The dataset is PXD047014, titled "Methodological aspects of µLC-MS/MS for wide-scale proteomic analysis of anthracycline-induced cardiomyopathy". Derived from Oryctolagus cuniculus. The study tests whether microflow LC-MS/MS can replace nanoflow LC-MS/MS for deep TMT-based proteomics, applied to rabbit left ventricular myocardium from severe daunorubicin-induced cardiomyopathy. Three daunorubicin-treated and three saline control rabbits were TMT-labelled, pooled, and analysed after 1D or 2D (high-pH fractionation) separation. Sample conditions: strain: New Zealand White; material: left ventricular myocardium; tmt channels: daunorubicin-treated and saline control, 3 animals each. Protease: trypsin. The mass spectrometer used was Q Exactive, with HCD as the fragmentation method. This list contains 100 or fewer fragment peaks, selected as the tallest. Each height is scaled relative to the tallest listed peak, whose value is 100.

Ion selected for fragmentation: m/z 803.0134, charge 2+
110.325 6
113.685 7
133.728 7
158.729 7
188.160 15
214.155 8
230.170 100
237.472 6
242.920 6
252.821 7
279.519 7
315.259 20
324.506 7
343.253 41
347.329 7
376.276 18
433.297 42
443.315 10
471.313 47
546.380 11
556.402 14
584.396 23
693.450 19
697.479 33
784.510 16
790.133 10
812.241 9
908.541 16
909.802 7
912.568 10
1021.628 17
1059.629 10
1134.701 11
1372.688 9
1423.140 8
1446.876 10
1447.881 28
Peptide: [+229.1629]-LQLLSQFLGK[+229.1629] [confident]
Formula: C70[13C]8H131N15[15N]2O18
Mass error: +3.4 ppm
Explained intensity: 73%
Cleavages seen: 9 of 9
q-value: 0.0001
Protein: Glutathione S-transferase (GSTM2, G1TNI4)
Residues: 135-144
Taxon: Oryctolagus cuniculus
Residues whose order the peaks leave open: none
Identified fragments: y1+ = 376.276 | y2+ = 433.297 | y3+ = 546.380 | y4+ = 693.450 | y6+ = 908.541 | y7+ = 1021.628 | y8+ = 1134.701 | b1+ = 343.253 | b2+ = 471.313 | b3+ = 584.396 | b4+ = 697.479 | b5+ = 784.510 | b6+ = 912.568 | b7+ = 1059.629 | a1+ = 315.259 | a2+ = 443.315 | a3+ = 556.402 | intact tag = 230.170